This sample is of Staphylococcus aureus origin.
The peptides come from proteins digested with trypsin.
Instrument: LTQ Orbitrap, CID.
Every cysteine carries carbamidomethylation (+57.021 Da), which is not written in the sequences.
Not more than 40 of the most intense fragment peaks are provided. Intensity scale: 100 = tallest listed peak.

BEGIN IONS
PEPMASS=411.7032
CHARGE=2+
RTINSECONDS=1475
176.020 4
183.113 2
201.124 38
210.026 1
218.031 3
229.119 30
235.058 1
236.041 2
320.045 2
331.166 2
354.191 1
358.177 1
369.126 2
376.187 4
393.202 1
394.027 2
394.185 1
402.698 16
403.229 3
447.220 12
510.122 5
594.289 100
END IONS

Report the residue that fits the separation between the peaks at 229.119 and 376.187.
That is a gap of 147.068, so it matches phenylalanine (F) (residue mass 147.068).

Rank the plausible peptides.
DLFDNAK
Chance of being right: 90%

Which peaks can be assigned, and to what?
447.220: y4; 594.289: y5; 354.191: y6++; 229.119: b2; 376.187: b3; 358.177: b3-H2O; 201.124: a2; 402.698: parent-H2O++

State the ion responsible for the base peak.
m/z 594.289 corresponds to y5, i.e. the last 5 residues (FDNAK), charge 1+.

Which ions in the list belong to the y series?
y4, y5 and y6.